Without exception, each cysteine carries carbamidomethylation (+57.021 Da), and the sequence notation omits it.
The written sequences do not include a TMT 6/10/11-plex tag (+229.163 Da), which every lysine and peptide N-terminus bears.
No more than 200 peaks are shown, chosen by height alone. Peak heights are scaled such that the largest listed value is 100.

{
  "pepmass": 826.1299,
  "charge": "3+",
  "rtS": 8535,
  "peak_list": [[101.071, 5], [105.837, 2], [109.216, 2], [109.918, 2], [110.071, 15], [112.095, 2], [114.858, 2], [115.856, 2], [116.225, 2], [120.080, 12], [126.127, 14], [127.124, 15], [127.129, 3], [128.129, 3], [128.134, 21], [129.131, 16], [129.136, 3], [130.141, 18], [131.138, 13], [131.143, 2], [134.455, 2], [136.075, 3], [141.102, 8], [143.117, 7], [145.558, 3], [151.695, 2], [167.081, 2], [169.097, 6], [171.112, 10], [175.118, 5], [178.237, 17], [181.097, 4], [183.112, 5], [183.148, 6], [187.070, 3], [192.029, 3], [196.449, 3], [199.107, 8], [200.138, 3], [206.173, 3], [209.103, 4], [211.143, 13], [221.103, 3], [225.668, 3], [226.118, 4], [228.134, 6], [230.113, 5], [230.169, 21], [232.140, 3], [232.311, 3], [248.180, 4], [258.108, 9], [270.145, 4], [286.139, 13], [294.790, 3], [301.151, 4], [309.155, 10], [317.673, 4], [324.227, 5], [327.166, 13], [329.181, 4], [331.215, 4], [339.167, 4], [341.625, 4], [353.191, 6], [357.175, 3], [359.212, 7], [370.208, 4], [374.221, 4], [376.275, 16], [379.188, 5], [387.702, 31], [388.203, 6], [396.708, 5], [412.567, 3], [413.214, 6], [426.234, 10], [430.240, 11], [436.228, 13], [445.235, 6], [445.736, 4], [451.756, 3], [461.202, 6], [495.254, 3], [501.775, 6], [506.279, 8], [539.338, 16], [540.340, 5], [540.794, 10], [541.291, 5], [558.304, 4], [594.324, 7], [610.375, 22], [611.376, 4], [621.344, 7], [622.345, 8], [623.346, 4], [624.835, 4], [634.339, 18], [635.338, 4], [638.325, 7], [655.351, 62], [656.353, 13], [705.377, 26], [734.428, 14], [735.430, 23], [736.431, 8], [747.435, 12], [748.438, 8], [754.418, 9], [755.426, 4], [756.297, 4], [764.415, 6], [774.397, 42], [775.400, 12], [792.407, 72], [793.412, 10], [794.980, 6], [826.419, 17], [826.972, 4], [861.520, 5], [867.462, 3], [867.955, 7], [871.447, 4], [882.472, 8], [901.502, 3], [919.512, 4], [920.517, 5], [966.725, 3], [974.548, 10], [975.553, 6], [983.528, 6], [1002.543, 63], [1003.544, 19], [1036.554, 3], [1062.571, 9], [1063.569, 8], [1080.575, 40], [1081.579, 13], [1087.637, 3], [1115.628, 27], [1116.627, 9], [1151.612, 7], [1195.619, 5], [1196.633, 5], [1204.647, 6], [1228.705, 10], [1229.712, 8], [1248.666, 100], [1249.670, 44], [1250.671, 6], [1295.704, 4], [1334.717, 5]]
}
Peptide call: EFQASPLLLPAPTQVPQPTGR
Match confidence: 0.99
Formula: C110[13C]4H183N28[15N]O32; Backbone bonds with an ion: 18 of 20; Observed mass: 2475.368 Da; Residues the ladder does not order: P6-L7, P18-T19
Identified fragments: 175.118 [y1], 232.140 [y2], 430.240 [y4], 558.304 [y5], 655.351 [y6], 754.418 [y7], 882.472 [y8], 983.528 [y9], 1080.575 [y10], 540.794 [y10²⁺], 1151.612 [y11], 1248.666 [y12], 624.835 [y12²⁺], 359.212 [b1], 506.279 [b2], 634.339 [b3], 705.377 [b4], 792.407 [b5], 1002.543 [b7], 1115.628 [b8], 1228.705 [b9], 413.214 [y4-NH3], 638.325 [y6-NH3], 1062.571 [y10-H2O], 774.397 [b5-H2O], 871.447 [b6-H2O], 331.215 [a1], 764.415 [a5], 974.548 [a7], 1087.637 [a8], 141.102 [int. PA-CO], 169.097 [int. PA], 171.112 [int. PT-CO], 181.097 [int. PT-H2O], 183.148 [int. PL-CO], 199.107 [int. PT], 200.138 [int. QV-CO], 211.143 [int. PL], 226.118 [int. PQ], 228.134 [int. QV], 230.113 [int. TQ], 270.145 [int. APT], 309.155 [int. PTQ-H2O], 324.227 [int. PLL], 327.166 [int. PTQ], 329.181 [int. TQV], 426.234 [int. PTQV], 495.254 [int. PAPTQ], 594.324 [int. PAPTQV], 101.071 [immonium Q], 120.080 [immonium F], 230.169 [cleaved tag], 126.127 [reporter], 127.124 [reporter], 127.129 [reporter], 128.129 [reporter], 128.134 [reporter], 129.131 [reporter], 129.136 [reporter], 130.141 [reporter], 131.138 [reporter], 131.143 [reporter], 541.291 [y10²⁺+i], 635.338 [b3+i], 656.353 [y6+i], 755.426 [y7+i], 775.400 [b5-H2O+i], 793.412 [b5+i], 975.553 [a7+i], 1003.544 [b7+i], 1063.569 [y10-H2O+i], 1081.579 [y10+i], 1116.627 [b8+i], 1229.712 [b9+i], 1249.670 [y12+i], 1250.671 [y12+2i]

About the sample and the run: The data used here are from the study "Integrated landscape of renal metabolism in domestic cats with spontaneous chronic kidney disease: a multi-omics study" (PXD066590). The sample was sourced from Felis catus. Experimental condition: material: kidney cortex. The protease here was trypsin. For these measurements the instrument was Orbitrap Fusion Lumos.